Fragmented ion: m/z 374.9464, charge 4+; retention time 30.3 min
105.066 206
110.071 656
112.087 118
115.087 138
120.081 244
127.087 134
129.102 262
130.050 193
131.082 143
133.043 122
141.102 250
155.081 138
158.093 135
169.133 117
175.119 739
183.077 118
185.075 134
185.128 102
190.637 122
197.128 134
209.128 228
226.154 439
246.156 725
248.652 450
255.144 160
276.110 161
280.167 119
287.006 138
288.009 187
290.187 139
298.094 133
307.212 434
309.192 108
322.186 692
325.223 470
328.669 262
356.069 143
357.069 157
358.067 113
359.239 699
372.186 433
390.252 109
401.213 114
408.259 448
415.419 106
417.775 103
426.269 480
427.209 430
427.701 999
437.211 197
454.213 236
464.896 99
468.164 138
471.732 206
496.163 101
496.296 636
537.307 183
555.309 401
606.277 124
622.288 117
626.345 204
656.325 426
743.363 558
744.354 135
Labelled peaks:
175.119,y1
246.156,y2
359.239,y3
496.296,y4
248.652,y4^2+
656.325,y5
328.669,y5^2+
743.363,y6
372.186,y6^2+
471.732,y8^2+
226.154,b2
325.223,b3
426.269,b4
555.309,b5
626.345,b6
158.093,y1-NH3
427.209,y7-H2O^2+
427.701,y7-NH3^2+
209.128,b2-NH3
105.066,b2-NH3^2+
307.212,b3-H2O
408.259,b4-H2O
537.307,b5-H2O
169.133,int. PV-CO
185.128,int. LA
197.128,int. PV
298.094,int. C[Carbamidomethyl]H
322.186,int. HLA
110.071,immonium H
112.087,immonium R-NH3
133.043,immonium C(cam)
Putative peptide: KPVTEAQSC[Carbamidomethyl]HLAR 99%
Mods: carbamidomethylation on C9 | Monoisotopic mass: 1495.7565 Da | Mass error: -0.0 ppm | Intensity explained: 72% | Protein match: Inhibitor of carbonic anhydrase (Inhca, Q9DBD0)

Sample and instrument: Source organism: Mus musculus. The study profiles the proteins of mouse cochlear endolymph and perilymph to infer their roles in cochlear homeostasis. Fluid from C57BL/6J mice was analysed by LC-MS/MS. The sample: strain: C57BL/6J. The enzyme used for digestion was trypsin. Measured on Q Exactive.